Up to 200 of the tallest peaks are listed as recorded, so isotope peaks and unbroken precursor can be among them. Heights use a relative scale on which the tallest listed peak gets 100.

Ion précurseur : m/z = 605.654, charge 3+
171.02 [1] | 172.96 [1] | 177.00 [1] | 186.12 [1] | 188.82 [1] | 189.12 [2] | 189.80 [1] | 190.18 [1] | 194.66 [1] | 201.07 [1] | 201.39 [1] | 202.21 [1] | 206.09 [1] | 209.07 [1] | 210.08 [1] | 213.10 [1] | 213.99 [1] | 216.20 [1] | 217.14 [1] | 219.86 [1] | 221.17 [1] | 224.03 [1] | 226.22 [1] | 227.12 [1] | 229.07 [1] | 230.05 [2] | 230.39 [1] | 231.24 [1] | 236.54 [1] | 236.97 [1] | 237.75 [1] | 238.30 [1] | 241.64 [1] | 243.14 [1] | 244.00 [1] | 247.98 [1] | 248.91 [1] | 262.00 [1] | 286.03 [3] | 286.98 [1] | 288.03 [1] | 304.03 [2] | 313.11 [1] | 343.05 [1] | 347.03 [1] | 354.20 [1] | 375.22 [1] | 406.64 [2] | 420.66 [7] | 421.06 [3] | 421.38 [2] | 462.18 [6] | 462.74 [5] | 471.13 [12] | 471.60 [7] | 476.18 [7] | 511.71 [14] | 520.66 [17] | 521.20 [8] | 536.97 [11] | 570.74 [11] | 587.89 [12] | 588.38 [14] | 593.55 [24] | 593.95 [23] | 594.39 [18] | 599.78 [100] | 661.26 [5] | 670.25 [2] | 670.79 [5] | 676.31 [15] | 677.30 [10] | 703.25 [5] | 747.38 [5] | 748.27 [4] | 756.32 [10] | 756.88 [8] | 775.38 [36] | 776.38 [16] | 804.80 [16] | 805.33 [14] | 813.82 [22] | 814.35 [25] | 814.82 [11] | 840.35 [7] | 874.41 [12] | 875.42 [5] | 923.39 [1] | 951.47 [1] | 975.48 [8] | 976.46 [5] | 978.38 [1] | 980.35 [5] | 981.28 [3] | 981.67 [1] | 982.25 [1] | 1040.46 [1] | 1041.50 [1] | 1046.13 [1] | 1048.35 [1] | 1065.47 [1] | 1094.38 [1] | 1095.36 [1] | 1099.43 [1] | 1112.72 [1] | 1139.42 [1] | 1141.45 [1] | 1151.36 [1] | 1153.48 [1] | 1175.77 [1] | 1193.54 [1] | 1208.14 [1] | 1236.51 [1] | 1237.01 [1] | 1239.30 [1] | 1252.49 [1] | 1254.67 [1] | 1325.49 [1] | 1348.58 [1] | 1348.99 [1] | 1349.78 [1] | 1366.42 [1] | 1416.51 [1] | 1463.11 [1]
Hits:
1) STDGDKVHTVVLSTIDK | 98%
Mods: none
Calculated mass: 1813.9422 Da
Intensity explained: 57%
Bond coverage: 7 of 16
Source protein: General transcription and DNA repair factor IIH subunit TFB1 (TFB1, P32776)
Position in protein: 31-47
Measured neutral mass: 1813.940 Da
Order not fixed by the main ion series: S1-T2, G4-V7, L12-K17
Ion assignments: y6 (676.31); y7 (775.38); y8 (874.41); y9 (975.48); y14²⁺ (756.32); y15²⁺ (814.35); b2 (189.12); b7 (703.25); b8 (840.35); b8²⁺ (420.66); b9²⁺ (471.13); b10²⁺ (520.66); y14-H2O²⁺ (747.38); y15-H2O²⁺ (804.80); b3-H2O (286.03); b9-H2O²⁺ (462.18); b10-H2O²⁺ (511.71); b11²⁺ or y16-H2O³⁺ (570.74); parent-H2O³⁺ (599.78); y7 13C (776.38); y8 13C (875.42); y9 13C (976.46)

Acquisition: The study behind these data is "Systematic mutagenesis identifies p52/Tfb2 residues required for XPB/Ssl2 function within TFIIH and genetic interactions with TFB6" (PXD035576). Organism: Saccharomyces cerevisiae. Sample conditions: material: Rad3-protein A immunoprecipitate (TFIIH) from whole-cell extract; medium: CSM minus leucine; extract: IgG pull-down, TEV elution, trypsin digest. The digestion used trypsin. The mass spectrometer used for acquisition was Orbitrap Eclipse. Low-resolution MS/MS; allow 0.5 m/z on fragment masses.